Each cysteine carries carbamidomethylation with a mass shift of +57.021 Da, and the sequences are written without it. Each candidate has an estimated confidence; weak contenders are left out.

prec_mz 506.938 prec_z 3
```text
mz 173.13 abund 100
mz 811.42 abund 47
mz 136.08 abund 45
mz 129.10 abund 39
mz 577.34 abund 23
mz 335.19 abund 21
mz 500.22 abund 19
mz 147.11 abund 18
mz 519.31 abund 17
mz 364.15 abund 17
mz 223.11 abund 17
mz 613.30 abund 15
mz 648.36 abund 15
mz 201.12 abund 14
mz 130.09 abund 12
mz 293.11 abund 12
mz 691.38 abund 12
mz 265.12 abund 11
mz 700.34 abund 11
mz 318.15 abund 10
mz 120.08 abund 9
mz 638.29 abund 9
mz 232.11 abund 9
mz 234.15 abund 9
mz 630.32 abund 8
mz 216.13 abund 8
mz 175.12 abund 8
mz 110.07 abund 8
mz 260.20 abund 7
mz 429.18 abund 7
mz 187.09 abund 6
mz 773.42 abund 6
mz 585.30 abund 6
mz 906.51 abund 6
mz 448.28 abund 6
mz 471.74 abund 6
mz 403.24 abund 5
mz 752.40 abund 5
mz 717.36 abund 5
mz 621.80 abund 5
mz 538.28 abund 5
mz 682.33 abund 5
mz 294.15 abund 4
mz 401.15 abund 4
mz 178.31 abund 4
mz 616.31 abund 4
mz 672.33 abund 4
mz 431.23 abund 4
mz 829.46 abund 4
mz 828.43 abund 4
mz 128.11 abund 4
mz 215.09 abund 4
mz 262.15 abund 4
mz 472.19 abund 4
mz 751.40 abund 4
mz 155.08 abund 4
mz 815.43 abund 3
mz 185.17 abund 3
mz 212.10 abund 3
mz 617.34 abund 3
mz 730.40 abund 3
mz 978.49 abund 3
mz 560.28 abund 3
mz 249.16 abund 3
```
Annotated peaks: 147.11 y1, 260.20 y2, 577.34 y5, 691.38 y6, 906.51 y8, 318.15 b3, 429.18 b4, 500.22 b5, 613.30 b6, 700.34 b7, 828.43 b8, 471.74 b9++, 129.10 y1-H2O, 130.09 y1-NH3, 682.33 b7-H2O, 621.80 b12-NH3++, 431.23 internal PGYI, 136.08 imm(Y)
First choice: M[Oxidation]LGE[Dehydrated]ALSKNPGYIK - highly likely
Mods: oxidation on M1 and dehydration on E4
Formula: C68H111N17O20S
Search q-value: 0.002
Species: Homo sapiens
Observed mass: 1517.792 Da
Stretches of unproven order: M1-G3, P10-Y12

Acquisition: The specimen is from Homo sapiens. Experimental condition: strain: HEK293T; material: cells; genotype: overexpression of Flag-tagged Amuc_2172; treatment: bait: Flag-Amuc_2172; extract: anti-Flag immunoprecipitation. Enzymatic digestion was performed using trypsin. Acquisition details: instrument Orbitrap Fusion Lumos, fragmentation HCD.